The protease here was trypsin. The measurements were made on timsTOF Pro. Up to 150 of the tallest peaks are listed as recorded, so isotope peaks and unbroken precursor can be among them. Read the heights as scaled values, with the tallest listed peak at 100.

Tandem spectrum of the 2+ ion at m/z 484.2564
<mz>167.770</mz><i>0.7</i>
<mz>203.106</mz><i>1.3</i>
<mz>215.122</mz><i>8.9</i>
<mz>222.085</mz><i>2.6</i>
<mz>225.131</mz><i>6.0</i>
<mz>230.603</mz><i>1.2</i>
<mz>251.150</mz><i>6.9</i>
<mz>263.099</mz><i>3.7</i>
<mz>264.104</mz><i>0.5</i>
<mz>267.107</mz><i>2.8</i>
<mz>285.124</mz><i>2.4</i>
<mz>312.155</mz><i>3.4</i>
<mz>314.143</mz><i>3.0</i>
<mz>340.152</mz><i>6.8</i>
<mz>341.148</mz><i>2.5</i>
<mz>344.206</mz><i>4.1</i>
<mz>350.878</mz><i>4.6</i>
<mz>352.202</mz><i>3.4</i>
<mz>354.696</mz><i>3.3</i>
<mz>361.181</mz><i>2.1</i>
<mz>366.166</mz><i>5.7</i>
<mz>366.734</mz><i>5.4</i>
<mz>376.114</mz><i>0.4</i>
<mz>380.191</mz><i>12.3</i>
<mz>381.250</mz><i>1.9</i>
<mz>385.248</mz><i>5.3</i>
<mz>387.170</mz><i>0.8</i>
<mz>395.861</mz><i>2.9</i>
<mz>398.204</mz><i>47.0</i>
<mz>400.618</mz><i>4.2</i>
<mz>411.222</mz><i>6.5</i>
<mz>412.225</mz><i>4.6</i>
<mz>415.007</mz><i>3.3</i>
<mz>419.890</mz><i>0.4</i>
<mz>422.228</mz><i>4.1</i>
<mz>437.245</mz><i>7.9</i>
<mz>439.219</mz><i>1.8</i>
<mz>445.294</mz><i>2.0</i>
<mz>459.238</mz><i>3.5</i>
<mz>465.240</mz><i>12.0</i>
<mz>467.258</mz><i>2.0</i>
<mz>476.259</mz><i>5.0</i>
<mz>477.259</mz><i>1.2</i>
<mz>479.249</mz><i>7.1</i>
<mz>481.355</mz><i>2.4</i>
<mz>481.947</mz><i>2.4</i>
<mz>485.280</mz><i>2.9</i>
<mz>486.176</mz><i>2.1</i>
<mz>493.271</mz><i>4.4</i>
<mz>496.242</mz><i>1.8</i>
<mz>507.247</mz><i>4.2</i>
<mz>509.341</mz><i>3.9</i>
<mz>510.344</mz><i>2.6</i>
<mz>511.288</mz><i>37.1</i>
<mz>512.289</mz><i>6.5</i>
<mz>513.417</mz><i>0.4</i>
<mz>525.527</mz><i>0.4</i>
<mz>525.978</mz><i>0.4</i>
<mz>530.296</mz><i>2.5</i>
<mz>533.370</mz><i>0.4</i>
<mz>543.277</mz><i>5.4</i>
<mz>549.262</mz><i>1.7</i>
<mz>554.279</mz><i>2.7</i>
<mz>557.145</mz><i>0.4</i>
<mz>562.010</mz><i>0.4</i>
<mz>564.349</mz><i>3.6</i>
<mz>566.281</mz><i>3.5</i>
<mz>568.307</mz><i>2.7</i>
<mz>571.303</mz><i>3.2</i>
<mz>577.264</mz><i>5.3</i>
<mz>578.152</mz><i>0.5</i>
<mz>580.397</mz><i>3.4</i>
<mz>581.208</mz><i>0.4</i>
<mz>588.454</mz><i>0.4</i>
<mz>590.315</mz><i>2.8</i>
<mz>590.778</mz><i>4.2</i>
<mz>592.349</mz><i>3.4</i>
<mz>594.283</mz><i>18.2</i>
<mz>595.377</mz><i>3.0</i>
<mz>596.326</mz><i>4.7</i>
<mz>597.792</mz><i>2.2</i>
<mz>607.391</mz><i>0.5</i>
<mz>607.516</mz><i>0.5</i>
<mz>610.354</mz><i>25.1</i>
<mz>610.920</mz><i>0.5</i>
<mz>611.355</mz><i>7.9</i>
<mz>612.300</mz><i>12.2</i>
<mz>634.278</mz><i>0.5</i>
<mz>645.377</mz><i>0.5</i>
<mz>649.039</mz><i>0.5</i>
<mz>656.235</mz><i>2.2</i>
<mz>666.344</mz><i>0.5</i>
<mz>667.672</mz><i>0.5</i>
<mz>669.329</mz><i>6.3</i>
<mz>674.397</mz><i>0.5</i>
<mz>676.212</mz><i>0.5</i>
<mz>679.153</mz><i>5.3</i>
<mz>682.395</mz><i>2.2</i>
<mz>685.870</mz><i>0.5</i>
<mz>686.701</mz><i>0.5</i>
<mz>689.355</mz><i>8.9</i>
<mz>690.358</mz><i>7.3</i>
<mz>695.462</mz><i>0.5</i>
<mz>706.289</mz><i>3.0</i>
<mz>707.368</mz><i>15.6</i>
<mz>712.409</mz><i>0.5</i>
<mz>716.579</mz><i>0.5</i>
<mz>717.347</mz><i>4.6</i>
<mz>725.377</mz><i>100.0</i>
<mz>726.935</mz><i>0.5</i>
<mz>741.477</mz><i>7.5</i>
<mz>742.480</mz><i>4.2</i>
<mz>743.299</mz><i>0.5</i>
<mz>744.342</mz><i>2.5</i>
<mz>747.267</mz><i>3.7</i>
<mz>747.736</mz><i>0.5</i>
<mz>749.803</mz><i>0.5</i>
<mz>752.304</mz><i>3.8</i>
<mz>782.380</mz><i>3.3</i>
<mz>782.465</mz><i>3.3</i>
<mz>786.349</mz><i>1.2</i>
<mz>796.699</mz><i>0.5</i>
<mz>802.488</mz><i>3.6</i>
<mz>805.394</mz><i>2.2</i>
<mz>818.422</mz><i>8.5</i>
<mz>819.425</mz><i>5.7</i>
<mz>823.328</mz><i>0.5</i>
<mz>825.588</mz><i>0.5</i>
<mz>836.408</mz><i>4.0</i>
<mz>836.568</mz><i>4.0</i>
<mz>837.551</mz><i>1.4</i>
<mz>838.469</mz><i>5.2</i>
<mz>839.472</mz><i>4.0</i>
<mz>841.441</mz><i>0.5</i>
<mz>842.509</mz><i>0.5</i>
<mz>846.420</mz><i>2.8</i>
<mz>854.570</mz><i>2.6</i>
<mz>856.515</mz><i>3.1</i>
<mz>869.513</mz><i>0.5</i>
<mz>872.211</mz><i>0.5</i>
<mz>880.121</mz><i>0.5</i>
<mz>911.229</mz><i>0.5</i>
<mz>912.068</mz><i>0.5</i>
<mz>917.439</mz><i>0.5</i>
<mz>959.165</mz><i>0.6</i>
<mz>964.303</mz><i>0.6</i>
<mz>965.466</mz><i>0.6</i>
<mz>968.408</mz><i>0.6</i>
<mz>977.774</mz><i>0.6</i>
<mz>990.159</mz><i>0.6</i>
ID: ELDVLHEL (99%)
Calculated monoisotopic mass: 966.5022 Da
Precursor error: -4.1 ppm
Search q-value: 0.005
Order not shown by the fragments: none
Fragment ions: [(398.204, "y3+"), (511.288, "y4+"), (610.354, "y5+"), (725.377, "y6+"), (838.469, "y7+"), (707.368, "b6+"), (836.408, "b7+"), (380.191, "y3-H2O+"), (493.271, "y4-H2O+"), (592.349, "y5-H2O+"), (340.152, "b3-H2O+"), (439.219, "b4-H2O+"), (689.355, "b6-H2O+"), (251.150, "int(LH)"), (267.107, "int(HE)"), (512.289, "y4+ iso1"), (611.355, "y5+ iso1"), (690.358, "b6-H2O+ iso1"), (839.472, "y7+ iso1")]